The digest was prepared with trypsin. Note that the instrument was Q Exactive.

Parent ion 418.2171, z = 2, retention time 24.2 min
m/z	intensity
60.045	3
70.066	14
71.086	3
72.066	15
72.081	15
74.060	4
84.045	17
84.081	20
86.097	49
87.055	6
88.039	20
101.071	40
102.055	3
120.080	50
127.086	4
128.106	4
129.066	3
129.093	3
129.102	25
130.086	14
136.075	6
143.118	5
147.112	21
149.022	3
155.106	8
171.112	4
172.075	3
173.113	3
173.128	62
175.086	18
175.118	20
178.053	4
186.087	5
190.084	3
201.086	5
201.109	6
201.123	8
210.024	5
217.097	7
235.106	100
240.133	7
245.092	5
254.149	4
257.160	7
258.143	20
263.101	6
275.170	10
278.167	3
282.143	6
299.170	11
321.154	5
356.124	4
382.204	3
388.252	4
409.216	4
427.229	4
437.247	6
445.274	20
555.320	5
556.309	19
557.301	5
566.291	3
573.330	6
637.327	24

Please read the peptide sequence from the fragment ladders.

The neutral mass of the precursor (m/z 418.2171, 2+) is 834.420 Da.

y ions: C-terminus first, starting mass water plus a proton (19.018):
y1 147.112: +128.094 = K
y2 275.170: +128.058 = Q
y3 388.252: +113.082 = L/I
y4 445.274: +57.022 = G
y5 573.330: +128.056 = Q
Intact peptide (MH+) less the final y ion: 262.10 = maybe D + F, or M + M; order not shown

Sequence with mass gaps: <gap 262.10>QGLQK. Leu and Ile weigh the same, so both are written L.

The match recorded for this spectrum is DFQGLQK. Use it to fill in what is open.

The gap of 262.10 is DF, calculated 262.095.
Total: 834.424 Da calculated, 834.420 Da from the precursor.

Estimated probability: 0.98
Explained peaks: y1 (147.112) | y2 (275.170) | y3 (388.252) | y4 (445.274) | y5 (573.330) | b2 (263.101) | y1-H2O (129.102) | y1-NH3 (130.086) | y2-H2O (257.160) | y2-NH3 (258.143) | y5-NH3 (556.309) | b2-H2O (245.092) | a1 (88.039) | a2 (235.106) | precursor-H2O 2+ (409.216) | GL-CO internal (143.118) | GL internal (171.112) | QG internal (186.087) | QGL internal (299.170) | QGLQ internal (427.229) | immonium Q-NH3 (84.045) | immonium K-NH3 (84.081) | immonium L/I (86.097) | immonium Q (101.071) | immonium F (120.080)